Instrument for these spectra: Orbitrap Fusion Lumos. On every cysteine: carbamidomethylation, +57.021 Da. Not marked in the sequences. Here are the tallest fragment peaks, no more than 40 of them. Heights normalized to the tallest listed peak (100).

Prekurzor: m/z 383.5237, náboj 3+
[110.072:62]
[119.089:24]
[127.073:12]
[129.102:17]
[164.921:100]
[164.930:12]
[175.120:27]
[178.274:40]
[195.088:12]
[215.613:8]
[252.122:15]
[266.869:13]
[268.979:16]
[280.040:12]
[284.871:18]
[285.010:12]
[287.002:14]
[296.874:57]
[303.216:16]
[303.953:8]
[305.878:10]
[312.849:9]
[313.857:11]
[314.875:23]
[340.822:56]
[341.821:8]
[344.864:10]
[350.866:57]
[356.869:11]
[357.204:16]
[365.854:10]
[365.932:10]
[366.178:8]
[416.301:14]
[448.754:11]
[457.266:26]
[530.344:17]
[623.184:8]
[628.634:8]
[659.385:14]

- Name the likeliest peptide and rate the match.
  HGS[Phospho]KENLKR
Match confidence: firm

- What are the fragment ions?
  {"110.072": "immonium H", "175.120": "y1", "195.088": "b2", "303.216": "y2", "350.866": "prec-H3PO4^3", "416.301": "y3", "457.266": "y8-H3PO4^2", "530.344": "y4", "659.385": "y5"}

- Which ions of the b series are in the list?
  b2.

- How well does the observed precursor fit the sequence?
  That is an error of -0.6 ppm, since the calculated m/z is 383.5239.

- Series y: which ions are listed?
  y1, y2, y3, y4 and y5.